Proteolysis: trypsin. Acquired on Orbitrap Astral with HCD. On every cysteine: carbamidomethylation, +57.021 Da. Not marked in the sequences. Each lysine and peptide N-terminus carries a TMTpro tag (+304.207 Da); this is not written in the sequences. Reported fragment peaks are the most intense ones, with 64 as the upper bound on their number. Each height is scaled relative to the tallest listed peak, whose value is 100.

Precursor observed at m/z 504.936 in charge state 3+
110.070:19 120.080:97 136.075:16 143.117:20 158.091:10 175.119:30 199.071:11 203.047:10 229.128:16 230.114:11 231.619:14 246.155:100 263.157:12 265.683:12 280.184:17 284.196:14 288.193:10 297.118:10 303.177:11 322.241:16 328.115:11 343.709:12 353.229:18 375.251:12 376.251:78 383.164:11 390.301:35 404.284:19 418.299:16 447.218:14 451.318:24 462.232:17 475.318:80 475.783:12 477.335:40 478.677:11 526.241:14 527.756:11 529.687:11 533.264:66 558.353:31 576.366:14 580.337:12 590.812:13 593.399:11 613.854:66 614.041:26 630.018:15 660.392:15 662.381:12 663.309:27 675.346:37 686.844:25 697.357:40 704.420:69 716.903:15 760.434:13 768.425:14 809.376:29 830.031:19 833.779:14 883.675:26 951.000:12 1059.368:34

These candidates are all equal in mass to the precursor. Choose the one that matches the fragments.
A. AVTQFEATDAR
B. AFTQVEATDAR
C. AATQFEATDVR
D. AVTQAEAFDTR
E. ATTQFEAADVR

Answer A: AVTQFEATDAR.

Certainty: 99%
Labelled peaks:
* 120.080 = imm(F)
* 158.091 = y1-NH3
* 175.119 = y1
* 229.128 = y2-NH3
* 230.114 = int. TQ
* 231.619 = y4++
* 246.155 = y2
* 376.251 = b1
* 462.232 = y4
* 475.318 = b2
* 533.264 = y5
* 558.353 = b3-H2O
* 576.366 = b3
* 704.420 = b4
* 809.376 = y7